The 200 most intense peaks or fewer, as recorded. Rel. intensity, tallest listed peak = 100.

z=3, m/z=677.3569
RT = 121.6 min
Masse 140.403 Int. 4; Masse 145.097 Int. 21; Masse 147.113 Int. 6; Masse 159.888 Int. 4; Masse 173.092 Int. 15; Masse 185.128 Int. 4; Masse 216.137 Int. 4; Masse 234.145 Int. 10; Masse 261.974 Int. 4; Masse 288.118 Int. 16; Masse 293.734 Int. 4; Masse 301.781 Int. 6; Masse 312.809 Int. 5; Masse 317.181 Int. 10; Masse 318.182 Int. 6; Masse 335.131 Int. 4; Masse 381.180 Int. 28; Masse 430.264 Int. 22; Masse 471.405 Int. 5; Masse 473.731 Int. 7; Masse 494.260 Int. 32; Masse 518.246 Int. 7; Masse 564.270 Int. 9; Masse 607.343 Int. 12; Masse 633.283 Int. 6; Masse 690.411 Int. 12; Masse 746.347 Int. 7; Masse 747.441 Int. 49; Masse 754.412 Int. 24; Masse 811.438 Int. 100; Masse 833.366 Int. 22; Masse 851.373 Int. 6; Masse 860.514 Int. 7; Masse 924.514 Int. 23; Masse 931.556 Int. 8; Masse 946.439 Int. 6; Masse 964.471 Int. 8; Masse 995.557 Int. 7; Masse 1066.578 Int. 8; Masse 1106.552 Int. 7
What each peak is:
y1 +K: 147.113
y2 +S: 234.145
y3 +M[+15.9949]: 381.180
y4 +I: 494.260
y5 +I: 607.343
y6 +F: 754.412
y7 +G: 811.438
y8 +L: 924.514
y9 +A: 995.557
y10 +A: 1066.578
b2 +TA: 173.092
b3 +D: 288.118
b5 +YL: 564.270
b8 +AES: 851.373
b9 +L: 964.471
b11 +AA: 1106.552
y2-H2O: 216.137
y3-CH4SO: 317.181
y4-CH4SO: 430.264
y7-CH4SO: 747.441
y9-CH4SO: 931.556
b7-H2O: 746.347
b8-H2O: 833.366
b9-H2O: 946.439
a2: 145.097
int. LA: 185.128
int. LGF: 318.182
What it could be:
#1 TADYLAESLAALGFIIM[+15.9949]SK 0.99
Mods: oxidation on M17 | Theoretical neutral mass: 2029.0442 Da | Precursor error: +2.3 ppm | Explained intensity: 86% | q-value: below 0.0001 | Protein match: Glutamate decarboxylase (SMACR_12755, A0A8S8ZNC3) | Species: Sordaria macrospora

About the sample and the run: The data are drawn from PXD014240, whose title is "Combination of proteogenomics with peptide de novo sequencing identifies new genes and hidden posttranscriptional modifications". Sample origin: Sordaria macrospora. Sample conditions: strain: R19027 (wild type); genotype: wild type; genome: PRJNA391581; material: mycelium; time: 7 days; medium: BMM liquid medium; method: trypsin digestion, pH 8. Cleavage enzyme: trypsin.